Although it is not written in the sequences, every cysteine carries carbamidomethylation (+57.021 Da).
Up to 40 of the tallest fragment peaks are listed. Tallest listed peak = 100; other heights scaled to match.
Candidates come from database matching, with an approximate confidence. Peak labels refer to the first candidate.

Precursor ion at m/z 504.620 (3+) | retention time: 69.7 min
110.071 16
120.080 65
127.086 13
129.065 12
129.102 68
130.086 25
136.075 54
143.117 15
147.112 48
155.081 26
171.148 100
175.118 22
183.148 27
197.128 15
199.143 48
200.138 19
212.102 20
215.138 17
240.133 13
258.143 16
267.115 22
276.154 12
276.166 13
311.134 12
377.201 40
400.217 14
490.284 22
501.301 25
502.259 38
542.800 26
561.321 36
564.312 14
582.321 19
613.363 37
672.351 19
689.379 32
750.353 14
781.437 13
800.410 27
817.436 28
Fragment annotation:
147.112	y1 +K
276.154	y2 +E
377.201	y3 +T
490.284	y4 +L
561.321	y5 +A
689.379	y6 +Q
817.436	y7 +Q
542.800	y10++ +PGL
199.143	b2 +VV
582.321	b7
129.102	y1-H2O
130.086	y1-NH3
258.143	y2-H2O
672.351	y6-NH3
800.410	y7-NH3
400.217	y7-H2O++
564.312	b7-H2O
171.148	a2
127.086	int(GP-CO)
155.081	int(GP)
197.128	int(LT-H2O)
212.102	int(GPG)
215.138	int(LT)
Peptide call: VVATGPGLQQALTEK
Conf.: high, 99%
PTMs: none
Matched intensity: 62%
Backbone bonds with an ion: 10 of 14
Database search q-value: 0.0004
Source protein: Filamin B (FLNB, A0A671XTP3)
Residues: 1338-1352

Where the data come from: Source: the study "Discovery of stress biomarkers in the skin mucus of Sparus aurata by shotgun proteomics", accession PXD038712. Derived from Sparus aurata. Sample conditions: material: skin mucus; treatment: hypoxia. Protein cleavage by trypsin. MS used: Q Exactive.